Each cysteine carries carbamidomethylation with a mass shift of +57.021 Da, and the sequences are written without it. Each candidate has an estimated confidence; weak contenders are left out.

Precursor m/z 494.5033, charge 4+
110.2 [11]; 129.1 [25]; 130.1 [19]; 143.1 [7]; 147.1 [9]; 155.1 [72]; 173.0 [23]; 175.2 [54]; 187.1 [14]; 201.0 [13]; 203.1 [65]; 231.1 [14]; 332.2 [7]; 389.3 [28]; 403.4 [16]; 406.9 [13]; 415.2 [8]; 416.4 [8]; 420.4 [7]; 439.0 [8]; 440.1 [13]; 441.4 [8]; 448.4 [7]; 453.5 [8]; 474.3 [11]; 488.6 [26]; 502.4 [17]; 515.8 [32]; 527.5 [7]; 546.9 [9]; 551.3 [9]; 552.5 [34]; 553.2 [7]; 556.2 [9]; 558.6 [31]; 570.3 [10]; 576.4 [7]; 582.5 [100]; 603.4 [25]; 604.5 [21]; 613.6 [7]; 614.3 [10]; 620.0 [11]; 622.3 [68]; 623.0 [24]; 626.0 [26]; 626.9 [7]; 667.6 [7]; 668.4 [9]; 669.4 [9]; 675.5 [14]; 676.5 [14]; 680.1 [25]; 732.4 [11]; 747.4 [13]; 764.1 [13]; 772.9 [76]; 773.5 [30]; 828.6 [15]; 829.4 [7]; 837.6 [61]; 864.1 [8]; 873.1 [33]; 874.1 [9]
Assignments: 175.2 y1, 203.1 a2, 231.1 b2, 389.3 y3, 502.4 y4, 515.8 y13 3+, 558.6 y9 2+, 582.5 y15 3+, 603.4 y5, 622.3 b11 2+ or y10 2+, 680.1 y11 2+, 732.4 y6, 764.1 y13-H2O 2+, 772.9 y13 2+, 837.6 y14 2+, 864.1 y15-H2O 2+, 873.1 y15 2+
Candidate: VMAEGEDKRQVETLVDR 0.99
Modified residues: none; Error: +0.0 ppm; Share of listed intensity explained: 50%; Bond coverage: 10 of 16; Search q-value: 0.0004; Source protein: Phosphoglucosamine mutase (glmM, A0A147J971); Residues: 420-436; Precursor neutral mass: 1973.984 Da

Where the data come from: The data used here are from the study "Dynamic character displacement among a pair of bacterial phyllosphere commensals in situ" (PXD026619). Species in the dataset: Rhizobium sp. Leaf68 and Sphingomonas sp. Leaf257. The digestion used trypsin. Acquired on Orbitrap Fusion with HCD. MS2 resolution: low (0.5 m/z tolerance).